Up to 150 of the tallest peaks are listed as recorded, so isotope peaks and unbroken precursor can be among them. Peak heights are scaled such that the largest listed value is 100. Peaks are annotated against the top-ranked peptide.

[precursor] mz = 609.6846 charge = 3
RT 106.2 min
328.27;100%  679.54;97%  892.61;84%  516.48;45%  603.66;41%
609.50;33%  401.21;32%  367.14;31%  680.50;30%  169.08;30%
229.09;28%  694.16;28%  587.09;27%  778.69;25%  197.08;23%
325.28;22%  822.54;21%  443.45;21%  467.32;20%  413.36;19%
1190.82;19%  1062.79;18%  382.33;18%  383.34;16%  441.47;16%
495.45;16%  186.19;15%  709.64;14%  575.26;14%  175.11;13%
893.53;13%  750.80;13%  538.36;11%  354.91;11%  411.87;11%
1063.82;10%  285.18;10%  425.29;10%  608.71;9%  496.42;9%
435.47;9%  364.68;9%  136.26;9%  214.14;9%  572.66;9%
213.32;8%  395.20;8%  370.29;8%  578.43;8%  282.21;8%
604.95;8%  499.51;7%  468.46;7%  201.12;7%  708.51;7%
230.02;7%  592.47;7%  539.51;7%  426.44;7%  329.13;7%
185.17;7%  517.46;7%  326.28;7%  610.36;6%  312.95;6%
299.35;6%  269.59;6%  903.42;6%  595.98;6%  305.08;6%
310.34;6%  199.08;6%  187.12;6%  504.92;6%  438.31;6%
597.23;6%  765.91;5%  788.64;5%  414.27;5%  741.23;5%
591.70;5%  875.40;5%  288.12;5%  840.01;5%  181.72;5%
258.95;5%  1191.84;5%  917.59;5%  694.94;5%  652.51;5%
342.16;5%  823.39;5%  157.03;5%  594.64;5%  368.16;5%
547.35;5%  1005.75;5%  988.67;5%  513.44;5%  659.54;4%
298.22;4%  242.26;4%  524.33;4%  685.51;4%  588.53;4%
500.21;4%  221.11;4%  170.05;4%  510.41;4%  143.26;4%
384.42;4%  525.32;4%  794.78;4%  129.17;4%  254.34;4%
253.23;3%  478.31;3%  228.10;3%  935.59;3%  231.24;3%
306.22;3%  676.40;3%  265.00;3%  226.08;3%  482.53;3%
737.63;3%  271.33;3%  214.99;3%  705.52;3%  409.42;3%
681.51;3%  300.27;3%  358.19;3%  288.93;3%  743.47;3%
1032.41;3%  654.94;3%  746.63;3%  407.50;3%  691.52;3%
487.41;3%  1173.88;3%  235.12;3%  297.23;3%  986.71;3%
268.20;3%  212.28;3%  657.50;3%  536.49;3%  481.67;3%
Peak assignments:
Imm-Y	136.26
b3	328.27
b8^2	411.87
b4	441.47
y4	516.48
y4 iso1	517.46
b5	538.36
b11^2	575.26
y10-H2O^2	587.09
y5	679.54
y5 iso1	680.50
y12^2	694.16
y13^2	750.80
y6	778.69
b8	822.54
b8 iso1	823.39
y7	892.61
y7 iso1	893.53
y8	1005.75
y9	1062.79
y9 iso1	1063.82
y10	1190.82
y10 iso1	1191.84
Suggested sequence: IDVLPVQGINVYDILR [99%]
Elemental formula: C84H139N21O24
Error: +1.0 ppm
Cleavages seen: 10 of 15
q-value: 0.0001
Organism: Methylorubrum extorquens
Measured neutral mass: 1826.032 Da
Order not shown by the fragments: I1-V3, D13-R16

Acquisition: Source species: Methylorubrum extorquens PA1. The sample: strain: PA1; material: bacterial cells. The sample was digested using trypsin. Peptides were fragmented with HCD and the spectra were recorded on Orbitrap Fusion. MS2 resolution: low (0.5 m/z tolerance).